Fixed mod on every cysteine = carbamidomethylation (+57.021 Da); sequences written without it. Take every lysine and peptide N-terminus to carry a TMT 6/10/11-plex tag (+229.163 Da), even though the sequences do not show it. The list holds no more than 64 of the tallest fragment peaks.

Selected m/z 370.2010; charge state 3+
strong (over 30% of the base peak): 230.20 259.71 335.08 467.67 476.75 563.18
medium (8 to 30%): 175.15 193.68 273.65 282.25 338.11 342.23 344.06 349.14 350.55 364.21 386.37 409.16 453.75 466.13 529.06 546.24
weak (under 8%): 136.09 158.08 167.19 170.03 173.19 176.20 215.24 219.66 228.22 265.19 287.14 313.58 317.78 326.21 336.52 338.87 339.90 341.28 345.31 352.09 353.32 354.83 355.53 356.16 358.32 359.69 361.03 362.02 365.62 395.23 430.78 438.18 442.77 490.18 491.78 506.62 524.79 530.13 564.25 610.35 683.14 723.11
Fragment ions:
136.09  Imm-Y
175.15  y1
193.68  b1²⁺
273.65  b2²⁺ or y5-NH3²⁺
282.25  y5²⁺
338.11  y2
350.55  b4²⁺
358.32  a1
364.21  precursor-H2O³⁺
386.37  b5²⁺ or b1
409.16  y3
466.13  y4
467.67  b6²⁺
546.24  b2
563.18  y5
564.25  y5+i
Plausible peptides:
* RCPGAYR: 0.99
PTMs: only the fixed ones; Formula: C44[13C]4H78N15[15N]O12S; Calculated mass: 1107.5810 Da; Explained intensity: 36%; Bond coverage: 6 of 6; Protein match: Aspartate beta-hydroxylase domain-containing protein 1 (Asphd1, Q2TA57); Position in protein: 237-243; Organism: Mus musculus; Neutral mass: 1107.581 Da

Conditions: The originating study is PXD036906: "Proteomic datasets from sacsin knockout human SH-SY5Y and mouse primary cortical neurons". Sample species: Mus musculus. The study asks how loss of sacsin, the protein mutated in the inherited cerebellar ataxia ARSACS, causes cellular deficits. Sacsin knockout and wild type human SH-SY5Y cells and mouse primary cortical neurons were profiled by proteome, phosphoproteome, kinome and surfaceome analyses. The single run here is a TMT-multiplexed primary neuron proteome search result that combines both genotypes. Proteins were subjected to digestion with trypsin. Acquired with CID fragmentation. The fragment scans are low resolution (about ±0.5 m/z).